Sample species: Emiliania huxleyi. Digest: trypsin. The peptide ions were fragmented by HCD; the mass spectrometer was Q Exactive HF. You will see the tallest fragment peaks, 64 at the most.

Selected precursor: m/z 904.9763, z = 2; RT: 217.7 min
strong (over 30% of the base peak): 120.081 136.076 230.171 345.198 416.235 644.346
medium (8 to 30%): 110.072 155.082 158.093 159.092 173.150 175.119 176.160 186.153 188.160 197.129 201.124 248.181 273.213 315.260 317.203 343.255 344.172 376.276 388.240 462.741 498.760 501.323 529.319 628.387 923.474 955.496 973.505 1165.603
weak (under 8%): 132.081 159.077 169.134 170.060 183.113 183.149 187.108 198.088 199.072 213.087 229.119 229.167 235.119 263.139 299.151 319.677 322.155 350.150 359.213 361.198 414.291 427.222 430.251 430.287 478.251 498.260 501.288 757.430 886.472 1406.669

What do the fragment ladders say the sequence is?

The precursor ion (m/z 904.9763, charge 2+) has a neutral mass of 1807.938 Da.

y ladder, starting at 19.018 for water plus a proton, read from the C-terminus:
y1 175.119: +156.101 = R
y2 361.198: +186.079 = W
y 923.474: +562.276 = a gap, not read here
y 1165.603: +242.129 = a gap that could be E + L/I
Going from the last y ion to the whole peptide (MH+): 643.34 = a gap, not read here

b ions: N-terminus first, starting mass one proton (1.007):
b1 345.198: +344.191 = D with the terminal +229.16
b2 416.235: +71.037 = A
b3 529.319: +113.084 = L/I
b4 644.346: +115.027 = D
b5 757.430: +113.084 = L/I
b6 886.472: +129.042 = E
b7 973.505: +87.033 = S

b 973.505 plus y 361.198 differs from the neutral mass plus two protons by 475.25 = a gap, not read here

These singly charged ions give only part of the sequence: (+229.16)-DALDLES<475.25>WR. L is written for L/I.

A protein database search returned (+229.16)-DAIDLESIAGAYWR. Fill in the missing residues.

475.25: IAGAY, 475.243 by calculation
The whole peptide comes to 1807.931 Da, against 1807.938 measured.

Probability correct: 99%
Explained peaks:
m/z 136.076: imm(Y)
m/z 158.093: y1-NH3
m/z 159.092: imm(W)
m/z 175.119: y1
m/z 183.113: internal SI-H2O
m/z 201.124: internal SI
m/z 229.119: internal ID
m/z 230.171: intact tag
m/z 317.203: a1
m/z 322.155: internal YW-CO
m/z 344.172: y2-NH3
m/z 345.198: b1
m/z 350.150: internal YW
m/z 361.198: y2
m/z 388.240: a2
m/z 416.235: b2
m/z 501.323: a3
m/z 529.319: b3
m/z 644.346: b4
m/z 757.430: b5
m/z 886.472: b6
m/z 923.474: y8
m/z 955.496: b7-H2O
m/z 973.505: b7
m/z 1165.603: y10